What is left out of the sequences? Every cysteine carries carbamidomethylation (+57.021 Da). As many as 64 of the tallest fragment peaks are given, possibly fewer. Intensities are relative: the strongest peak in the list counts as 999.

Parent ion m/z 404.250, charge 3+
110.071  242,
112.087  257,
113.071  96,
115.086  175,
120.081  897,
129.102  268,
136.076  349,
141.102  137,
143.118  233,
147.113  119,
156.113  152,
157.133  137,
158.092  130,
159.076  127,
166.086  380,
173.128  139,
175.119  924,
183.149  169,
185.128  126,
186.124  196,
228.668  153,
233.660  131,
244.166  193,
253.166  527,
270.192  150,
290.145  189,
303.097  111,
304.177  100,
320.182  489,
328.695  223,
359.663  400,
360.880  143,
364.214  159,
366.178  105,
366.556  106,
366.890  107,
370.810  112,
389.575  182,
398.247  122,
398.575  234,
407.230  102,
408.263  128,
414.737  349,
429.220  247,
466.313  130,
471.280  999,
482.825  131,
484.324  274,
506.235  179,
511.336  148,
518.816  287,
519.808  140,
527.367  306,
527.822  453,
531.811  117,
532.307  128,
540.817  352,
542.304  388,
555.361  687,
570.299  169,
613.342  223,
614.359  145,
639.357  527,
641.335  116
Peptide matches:
1. LRLTAPLRDR [secure]
Modified residues: none | Molecular formula: C52H95N19O14 | Bond coverage: 7 of 9 | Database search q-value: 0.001 | Source protein: Regulator of G-protein signaling 9-binding protein (RGS9BP, Q8MJG0) | Position in protein: 56-65 | Precursor neutral mass: 1209.728 Da
Peak labels: 471.280 [y8++], 175.119 [y1], 555.361 [b5], 253.166 [b2-NH3], 639.357 [y5-NH3], 320.182 [y5-NH3++], 542.304 [y4-NH3], 540.817 [y9-NH3++], 414.737 [y7++], 527.367 [a5], 518.816 [b9++], 484.324 [b4], 112.087 [Imm-R-NH3], 429.220 [y3-NH3], 398.575 [prec-NH3+++], 328.695 [y5++], 290.145 [y2], 364.214 [y6++], 270.192 [b2], 233.660 [b4-H2O++], 158.092 [y1-NH3], 466.313 [b4-H2O], 398.247 [prec-H2O+++], 366.890 [y9+++ iso1], 366.556 [y9+++]

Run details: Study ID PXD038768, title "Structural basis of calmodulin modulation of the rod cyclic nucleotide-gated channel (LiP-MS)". This sample is of Bos taurus origin. Conditions of this sample: material: rod outer segment membranes. For digestion, trypsin was used. The instrument was Orbitrap Exploris 480, and the fragmentation method was HCD.